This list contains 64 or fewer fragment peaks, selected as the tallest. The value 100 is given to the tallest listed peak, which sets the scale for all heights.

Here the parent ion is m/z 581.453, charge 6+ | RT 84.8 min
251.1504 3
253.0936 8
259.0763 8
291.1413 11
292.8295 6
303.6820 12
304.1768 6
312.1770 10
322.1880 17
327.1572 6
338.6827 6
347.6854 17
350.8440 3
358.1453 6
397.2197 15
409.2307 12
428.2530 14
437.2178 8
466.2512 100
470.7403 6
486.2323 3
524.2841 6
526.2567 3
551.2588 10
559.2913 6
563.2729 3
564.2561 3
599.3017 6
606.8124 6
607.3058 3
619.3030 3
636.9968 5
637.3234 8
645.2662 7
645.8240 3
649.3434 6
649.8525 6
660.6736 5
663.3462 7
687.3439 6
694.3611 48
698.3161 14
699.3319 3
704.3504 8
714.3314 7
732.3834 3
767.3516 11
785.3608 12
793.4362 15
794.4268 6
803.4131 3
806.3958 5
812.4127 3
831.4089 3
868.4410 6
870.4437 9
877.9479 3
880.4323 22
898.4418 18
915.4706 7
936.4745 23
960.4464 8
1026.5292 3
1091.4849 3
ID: ALHDNFSIKEGLM[+15.9949]TTIHAYTGDQMVLDGPHR
P(correct): 70%
Could also be: ALHDNFSIKEGLMTTIHAYTGDQM[+15.9949]VLDGPHR - 25%
These differ only in where the modification sits.
Explained peaks (top candidate): 251.1504 -> int(LH) | 253.0936 -> int(HD) | 291.1413 -> y5²⁺ | 304.1768 -> b3-H2O | 312.1770 -> y2 | 322.1880 -> b3 | 338.6827 -> y6-H2O²⁺ | 347.6854 -> y6²⁺ | 397.2197 -> y7²⁺ | 409.2307 -> y3 | 428.2530 -> int(IKEG) | 437.2178 -> b4 | 466.2512 -> y4 | 551.2588 -> b5 | 563.2729 -> y5-H2O | 564.2561 -> y5-NH3 | 606.8124 -> b11²⁺ | 663.3462 -> b12²⁺ | 694.3611 -> y6 | 698.3161 -> b6 | 767.3516 -> b7-H2O | 785.3608 -> b7 | 793.4362 -> y7 | 870.4437 -> a8 | 880.4323 -> b8-H2O | 898.4418 -> b8 | 1026.5292 -> b9

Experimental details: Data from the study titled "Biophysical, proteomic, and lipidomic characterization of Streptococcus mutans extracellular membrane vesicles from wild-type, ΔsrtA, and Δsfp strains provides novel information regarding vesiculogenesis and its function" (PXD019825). The sample originates from Streptococcus mutans serotype C. Protein digestion was performed with trypsin. The instrument in this experiment was Q Exactive HF.